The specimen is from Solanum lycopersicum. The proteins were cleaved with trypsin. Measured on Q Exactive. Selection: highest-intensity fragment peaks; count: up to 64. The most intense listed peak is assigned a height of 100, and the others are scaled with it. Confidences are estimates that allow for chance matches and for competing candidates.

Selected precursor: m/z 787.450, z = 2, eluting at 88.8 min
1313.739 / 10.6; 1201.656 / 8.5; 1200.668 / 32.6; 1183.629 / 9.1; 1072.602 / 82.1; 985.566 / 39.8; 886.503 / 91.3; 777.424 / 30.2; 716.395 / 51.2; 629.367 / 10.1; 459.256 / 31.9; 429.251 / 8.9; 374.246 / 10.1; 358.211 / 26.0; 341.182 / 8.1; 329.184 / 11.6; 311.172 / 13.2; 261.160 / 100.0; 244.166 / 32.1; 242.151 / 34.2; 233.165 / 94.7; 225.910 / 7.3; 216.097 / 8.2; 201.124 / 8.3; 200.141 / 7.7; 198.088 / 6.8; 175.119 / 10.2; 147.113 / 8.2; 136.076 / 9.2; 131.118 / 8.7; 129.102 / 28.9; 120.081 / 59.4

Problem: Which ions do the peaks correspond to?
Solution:
- Imm-F, 120.081
- y1-H2O, 129.102
- y1, 147.113
- int. QS-H2O, 198.088
- int. VT, 201.124
- int. QS, 216.097
- a2, 233.165
- int. LQ, 242.151
- y2, 244.166
- b2, 261.160
- int. LQS-H2O, 311.172
- int. LQS, 329.184
- y3-NH3, 341.182
- y3, 358.211
- b3, 374.246
- y4, 459.256
- y6, 629.367
- y7, 716.395
- y9, 886.503
- y10, 985.566
- y11, 1072.602
- y12-NH3, 1183.629
- y12, 1200.668
- y13, 1313.739

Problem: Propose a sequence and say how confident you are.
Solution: FLLQSVVASAVTNPK
Confidence: almost certain, 99%

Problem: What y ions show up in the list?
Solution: y1, y2, y3, y4, y6, y7, y9, y10, y11, y12 and y13.

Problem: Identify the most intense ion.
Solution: The signal at m/z 261.160 is annotated b2: the first 2 residues (FL), charge 1+.

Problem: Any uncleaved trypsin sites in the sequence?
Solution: None present.

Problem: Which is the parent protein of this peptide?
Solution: Autophagy-related protein (A0A3Q7HHT5), residues 17 to 31.